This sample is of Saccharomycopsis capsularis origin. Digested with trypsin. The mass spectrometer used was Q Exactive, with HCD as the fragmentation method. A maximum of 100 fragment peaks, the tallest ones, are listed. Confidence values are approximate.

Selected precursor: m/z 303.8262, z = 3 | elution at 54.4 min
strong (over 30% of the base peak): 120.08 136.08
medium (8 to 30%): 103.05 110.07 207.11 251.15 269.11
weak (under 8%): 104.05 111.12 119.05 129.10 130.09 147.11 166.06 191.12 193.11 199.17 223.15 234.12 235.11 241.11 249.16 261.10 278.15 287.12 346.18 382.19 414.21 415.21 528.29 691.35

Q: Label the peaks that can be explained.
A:
  147.11 y1 +K
  278.15 y2 +M
  415.21 y3 +H
  528.29 y4 +L
  691.35 y5 +Y
  346.18 y5++
  129.10 y1-H2O
  130.09 y1-NH3
  191.12 a2
  207.11 AY-CO internal
  223.15 LH-CO internal
  235.11 AY internal
  241.11 HM-CO internal
  251.15 LH internal
  269.11 HM internal
  382.19 LHM internal
  414.21 YLH internal
  104.05 imm M
  110.07 imm H
  120.08 imm F
  136.08 imm Y

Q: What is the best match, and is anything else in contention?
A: FAYLHMK, probability 99%

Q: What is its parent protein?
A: Ribosomal 60S subunit protein L31A (DASC09_009320, A0AAV5QG42, Saccharomycopsis crataegensis), residues 43 to 49.